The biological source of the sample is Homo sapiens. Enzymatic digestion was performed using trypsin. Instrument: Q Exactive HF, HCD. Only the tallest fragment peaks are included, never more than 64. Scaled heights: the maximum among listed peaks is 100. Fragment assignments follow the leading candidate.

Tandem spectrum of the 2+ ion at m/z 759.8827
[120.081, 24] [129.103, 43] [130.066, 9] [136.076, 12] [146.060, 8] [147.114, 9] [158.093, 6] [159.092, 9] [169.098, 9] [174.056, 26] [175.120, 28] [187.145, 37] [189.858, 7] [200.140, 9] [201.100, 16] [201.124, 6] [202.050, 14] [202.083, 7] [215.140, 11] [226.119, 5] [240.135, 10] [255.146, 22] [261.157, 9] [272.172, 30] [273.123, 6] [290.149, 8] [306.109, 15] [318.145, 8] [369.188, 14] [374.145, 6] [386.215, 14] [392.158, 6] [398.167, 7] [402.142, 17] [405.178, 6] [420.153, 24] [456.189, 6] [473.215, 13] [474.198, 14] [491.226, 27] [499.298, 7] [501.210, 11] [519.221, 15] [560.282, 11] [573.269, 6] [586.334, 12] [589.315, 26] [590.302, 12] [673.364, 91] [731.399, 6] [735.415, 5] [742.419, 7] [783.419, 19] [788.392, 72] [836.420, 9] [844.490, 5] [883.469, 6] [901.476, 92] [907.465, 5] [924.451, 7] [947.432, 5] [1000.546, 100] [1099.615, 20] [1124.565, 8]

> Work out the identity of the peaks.
* 158.093 = y1-NH3
* 159.092 = imm W
* 175.120 = y1
* 201.124 = internal-SI
* 202.083 = b3
* 255.146 = y2-NH3
* 272.172 = y2
* 290.149 = internal-W[+31.9898]V-CO
* 306.109 = internal-SW[+31.9898]
* 318.145 = internal-W[+31.9898]V
* 369.188 = y3-NH3
* 386.215 = y3
* 392.158 = a4
* 402.142 = b4-H2O
* 405.178 = internal-SW[+31.9898]V
* 420.153 = b4
* 491.226 = a5
* 499.298 = y4
* 501.210 = b5-H2O
* 519.221 = b5
* 586.334 = y5
* 673.364 = y6
* 788.392 = y7
* 883.469 = y8-H2O
* 901.476 = y8
* 1000.546 = y9
* 1099.615 = y10

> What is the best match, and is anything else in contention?
  GGSW[+31.9898]VVIDSSINPR: 90%

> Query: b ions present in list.
b3, b4 and b5.

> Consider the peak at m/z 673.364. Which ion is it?
The annotation at m/z 673.364 is y6, which stands for the last 6 residues (SSINPR), charge 1+.